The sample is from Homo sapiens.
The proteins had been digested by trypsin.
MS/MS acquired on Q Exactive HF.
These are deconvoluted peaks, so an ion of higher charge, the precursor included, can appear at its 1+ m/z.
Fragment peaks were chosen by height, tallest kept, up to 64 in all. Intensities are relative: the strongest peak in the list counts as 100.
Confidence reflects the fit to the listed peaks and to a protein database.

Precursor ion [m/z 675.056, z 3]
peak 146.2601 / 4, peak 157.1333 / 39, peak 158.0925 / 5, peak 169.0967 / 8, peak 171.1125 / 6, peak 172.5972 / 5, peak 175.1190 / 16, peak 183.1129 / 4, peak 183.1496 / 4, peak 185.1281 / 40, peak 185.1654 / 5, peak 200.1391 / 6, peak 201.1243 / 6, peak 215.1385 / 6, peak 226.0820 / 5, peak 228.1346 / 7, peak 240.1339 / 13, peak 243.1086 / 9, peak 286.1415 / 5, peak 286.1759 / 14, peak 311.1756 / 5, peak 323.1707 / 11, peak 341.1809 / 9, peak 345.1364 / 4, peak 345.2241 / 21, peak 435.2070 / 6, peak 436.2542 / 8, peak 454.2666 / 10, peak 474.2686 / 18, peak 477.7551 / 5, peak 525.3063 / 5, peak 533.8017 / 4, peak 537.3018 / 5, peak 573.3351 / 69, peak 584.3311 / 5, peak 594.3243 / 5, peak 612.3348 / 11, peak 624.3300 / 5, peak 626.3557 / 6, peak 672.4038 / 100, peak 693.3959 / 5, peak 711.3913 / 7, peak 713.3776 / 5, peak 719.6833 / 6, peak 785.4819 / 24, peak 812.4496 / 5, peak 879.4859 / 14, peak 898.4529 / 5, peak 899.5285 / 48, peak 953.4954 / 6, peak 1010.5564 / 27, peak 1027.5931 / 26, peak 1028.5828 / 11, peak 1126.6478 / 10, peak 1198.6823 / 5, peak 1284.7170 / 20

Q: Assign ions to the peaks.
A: a2 at 157.1333 | y1-NH3 at 158.0925 | int(PA) at 169.0967 | int(AV) at 171.1125 | y1 at 175.1190 | int(LS-H2O) at 183.1129 | b2 at 185.1281 | int(VQ-CO) at 200.1391 | int(LS) at 201.1243 | int(LT) at 215.1385 | int(VQ) at 228.1346 | int(PAA) at 240.1339 | int(QN) at 243.1086 | int(VEG) at 286.1415 | b3 at 286.1759 | int(TPAA) at 341.1809 | y3 at 345.2241 | b5-H2O at 436.2542 | b5 at 454.2666 | y4 at 474.2686 | b6 at 525.3063 | y5 at 573.3351 | b7 at 626.3557 | y6 at 672.4038 | y7 at 785.4819 | y16-NH3++ at 812.4496 | b10-H2O at 879.4859 | y8 at 899.5285 | y9-NH3 at 1010.5564 | y9 at 1027.5931 | y10 at 1126.6478 | y12 at 1284.7170

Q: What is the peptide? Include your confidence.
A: ALTPAATLSAVQNLVVEGLR, 99%

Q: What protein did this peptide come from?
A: AMSH-like protease (STAMBPL1, Q96FJ0), residues 248 to 267.

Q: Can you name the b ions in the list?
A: b2, b3, b5, b6 and b7.

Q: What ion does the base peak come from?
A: Peak at m/z 672.4038, assigned y6: the last 6 residues (VVEGLR), charge 1+.

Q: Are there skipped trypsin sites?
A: Zero.